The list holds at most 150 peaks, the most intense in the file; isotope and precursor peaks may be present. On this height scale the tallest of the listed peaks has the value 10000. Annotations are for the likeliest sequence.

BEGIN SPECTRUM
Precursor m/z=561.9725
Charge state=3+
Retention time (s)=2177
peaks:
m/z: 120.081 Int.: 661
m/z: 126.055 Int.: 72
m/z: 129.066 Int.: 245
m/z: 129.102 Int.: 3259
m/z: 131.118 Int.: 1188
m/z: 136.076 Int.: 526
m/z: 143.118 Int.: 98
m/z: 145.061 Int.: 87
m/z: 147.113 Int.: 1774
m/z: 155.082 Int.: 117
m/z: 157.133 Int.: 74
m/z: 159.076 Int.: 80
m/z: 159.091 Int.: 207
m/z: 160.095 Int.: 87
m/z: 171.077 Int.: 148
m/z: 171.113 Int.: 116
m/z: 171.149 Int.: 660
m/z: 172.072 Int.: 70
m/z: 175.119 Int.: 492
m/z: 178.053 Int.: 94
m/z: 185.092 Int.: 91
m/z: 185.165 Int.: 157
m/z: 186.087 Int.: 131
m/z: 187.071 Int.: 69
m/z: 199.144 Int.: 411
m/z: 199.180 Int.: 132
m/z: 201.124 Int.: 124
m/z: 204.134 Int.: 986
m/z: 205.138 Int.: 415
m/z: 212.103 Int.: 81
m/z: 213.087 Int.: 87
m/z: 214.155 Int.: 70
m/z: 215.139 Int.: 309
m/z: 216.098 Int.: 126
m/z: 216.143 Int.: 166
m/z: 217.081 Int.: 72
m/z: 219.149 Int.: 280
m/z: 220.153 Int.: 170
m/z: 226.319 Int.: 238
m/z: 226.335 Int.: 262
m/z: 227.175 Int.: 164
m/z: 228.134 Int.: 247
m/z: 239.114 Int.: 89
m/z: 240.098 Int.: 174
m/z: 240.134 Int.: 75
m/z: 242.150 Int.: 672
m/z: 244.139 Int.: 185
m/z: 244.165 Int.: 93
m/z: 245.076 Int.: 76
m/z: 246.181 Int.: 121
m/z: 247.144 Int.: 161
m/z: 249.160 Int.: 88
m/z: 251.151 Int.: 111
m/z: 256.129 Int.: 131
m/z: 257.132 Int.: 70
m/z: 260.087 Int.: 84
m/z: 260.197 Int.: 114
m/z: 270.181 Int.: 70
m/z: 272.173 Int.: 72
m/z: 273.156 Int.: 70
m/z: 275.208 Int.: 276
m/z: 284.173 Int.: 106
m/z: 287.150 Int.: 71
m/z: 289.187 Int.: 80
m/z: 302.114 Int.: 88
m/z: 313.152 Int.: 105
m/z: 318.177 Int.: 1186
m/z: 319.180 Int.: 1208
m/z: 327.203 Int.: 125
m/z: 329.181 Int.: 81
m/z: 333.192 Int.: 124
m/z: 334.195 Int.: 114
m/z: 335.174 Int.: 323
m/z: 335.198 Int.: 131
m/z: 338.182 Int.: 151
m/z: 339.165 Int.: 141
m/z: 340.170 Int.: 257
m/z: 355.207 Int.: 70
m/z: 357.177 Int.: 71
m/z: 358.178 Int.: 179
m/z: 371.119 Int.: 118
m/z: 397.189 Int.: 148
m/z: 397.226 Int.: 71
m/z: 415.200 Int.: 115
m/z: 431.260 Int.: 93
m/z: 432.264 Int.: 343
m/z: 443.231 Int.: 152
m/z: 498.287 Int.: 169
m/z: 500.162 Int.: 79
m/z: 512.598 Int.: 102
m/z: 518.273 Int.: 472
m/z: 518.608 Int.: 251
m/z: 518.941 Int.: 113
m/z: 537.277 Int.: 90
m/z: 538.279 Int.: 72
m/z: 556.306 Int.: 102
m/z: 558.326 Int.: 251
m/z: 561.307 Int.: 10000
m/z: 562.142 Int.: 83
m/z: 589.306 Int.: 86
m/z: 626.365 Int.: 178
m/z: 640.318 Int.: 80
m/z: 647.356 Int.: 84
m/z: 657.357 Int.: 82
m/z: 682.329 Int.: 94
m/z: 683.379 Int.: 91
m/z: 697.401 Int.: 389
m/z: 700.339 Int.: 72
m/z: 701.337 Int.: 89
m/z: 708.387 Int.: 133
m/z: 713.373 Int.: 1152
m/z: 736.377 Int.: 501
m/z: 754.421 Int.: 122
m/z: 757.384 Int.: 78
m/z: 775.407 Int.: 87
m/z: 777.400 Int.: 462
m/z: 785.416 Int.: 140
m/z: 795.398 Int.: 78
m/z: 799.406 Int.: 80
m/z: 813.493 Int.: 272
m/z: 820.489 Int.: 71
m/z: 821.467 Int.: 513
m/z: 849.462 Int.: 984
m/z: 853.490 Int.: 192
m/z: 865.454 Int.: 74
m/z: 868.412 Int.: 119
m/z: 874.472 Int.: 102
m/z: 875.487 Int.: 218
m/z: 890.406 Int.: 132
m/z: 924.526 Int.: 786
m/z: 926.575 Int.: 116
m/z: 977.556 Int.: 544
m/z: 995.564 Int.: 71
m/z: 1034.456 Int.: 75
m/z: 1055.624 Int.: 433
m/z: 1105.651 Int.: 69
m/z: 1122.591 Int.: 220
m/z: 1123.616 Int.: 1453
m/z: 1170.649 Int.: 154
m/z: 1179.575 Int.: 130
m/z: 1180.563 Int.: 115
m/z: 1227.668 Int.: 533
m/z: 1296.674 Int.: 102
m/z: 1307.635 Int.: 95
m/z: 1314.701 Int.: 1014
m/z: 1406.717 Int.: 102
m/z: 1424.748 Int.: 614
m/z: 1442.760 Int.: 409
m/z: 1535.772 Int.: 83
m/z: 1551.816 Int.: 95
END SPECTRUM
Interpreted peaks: y1 +K (147.113); y2 +V (246.181); y6 (558.326); y8 +VR (813.493); y9 +L (926.575); y10 +E (1055.624); y11 +D (1170.649); y12 +G (1227.668); y13 +S (1314.701); y14 +Q (1442.760); b2 +LQ (242.150); y1-H2O (129.102); y7-NH3 (697.401); y14-H2O (1424.748); y14-NH3++ (713.373); y15-NH3++ (777.400); a2 (214.155); internal GAS (216.098); internal SGD (260.087); internal PGAS (313.152)
Best match: LQQSGDELVRPGASVK (prob. 99%)
Modifications: none
Precursor mass error: +0.3 ppm
Share of listed intensity explained: 25%

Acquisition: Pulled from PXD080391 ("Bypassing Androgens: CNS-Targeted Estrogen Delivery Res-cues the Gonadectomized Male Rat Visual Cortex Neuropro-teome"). The sample is from Rattus norvegicus. Recorded for this sample: strain: Brown Norway; material: visual cortex; treatment: orchiectomy. The digest was prepared with trypsin. Recorded on Orbitrap Exploris 480.